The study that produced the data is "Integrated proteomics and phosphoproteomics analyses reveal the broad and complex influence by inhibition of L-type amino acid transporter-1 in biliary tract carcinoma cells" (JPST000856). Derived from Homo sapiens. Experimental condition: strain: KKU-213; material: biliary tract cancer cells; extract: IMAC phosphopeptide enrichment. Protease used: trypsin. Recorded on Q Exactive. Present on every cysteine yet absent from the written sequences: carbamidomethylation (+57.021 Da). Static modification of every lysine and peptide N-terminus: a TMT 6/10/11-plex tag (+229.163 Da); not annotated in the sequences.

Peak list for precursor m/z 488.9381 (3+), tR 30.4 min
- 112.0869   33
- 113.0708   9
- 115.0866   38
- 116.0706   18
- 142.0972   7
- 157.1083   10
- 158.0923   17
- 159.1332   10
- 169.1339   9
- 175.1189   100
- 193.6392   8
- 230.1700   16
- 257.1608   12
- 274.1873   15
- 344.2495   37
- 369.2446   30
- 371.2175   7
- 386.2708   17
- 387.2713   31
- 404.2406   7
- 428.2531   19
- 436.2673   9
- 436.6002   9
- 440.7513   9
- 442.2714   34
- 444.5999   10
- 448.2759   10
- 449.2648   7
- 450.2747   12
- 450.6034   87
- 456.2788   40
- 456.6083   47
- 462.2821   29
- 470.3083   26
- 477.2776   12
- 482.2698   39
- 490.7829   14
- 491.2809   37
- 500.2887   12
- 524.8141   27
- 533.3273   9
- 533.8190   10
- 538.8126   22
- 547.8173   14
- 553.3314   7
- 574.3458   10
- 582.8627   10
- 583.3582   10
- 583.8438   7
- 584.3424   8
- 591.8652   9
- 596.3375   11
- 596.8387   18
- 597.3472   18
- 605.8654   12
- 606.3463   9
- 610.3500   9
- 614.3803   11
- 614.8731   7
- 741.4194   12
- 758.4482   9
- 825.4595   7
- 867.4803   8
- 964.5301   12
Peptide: RPSGNRT[Phospho]LVR
Confidence in the match: very strong, 99%
Modifications: phosphorylation on T7 | Chemical formula: C55[13C]4H107N21[15N]O19P | Error: -0.0 ppm | Intensity explained: 36% | Bond coverage: 6 of 9 | Source protein: Anoctamin-1 (ANO1, Q5XXA6) | Measured neutral mass: 1463.792 Da
Peaks accounted for: y1 (175.12) | precursor-H3PO4³⁺ (456.28) | y9-H3PO4²⁺ (491.28) | imm(R-NH3) (112.09) | y3 (387.27) | y4-H3PO4 (470.31) | y1-NH3 (158.09) | b1 (386.27) | cleaved tag (230.17) | y2 (274.19) | b7-H3PO4²⁺ (490.78) | y2-NH3 (257.16) | b5 (741.42) | y1-H2O (157.11) | b6-NH3²⁺ (440.75) | b4-NH3 (610.35) | b1²⁺ (193.64) | b6²⁺ (449.26) | b3-NH3 (553.33) | b5²⁺ (371.22)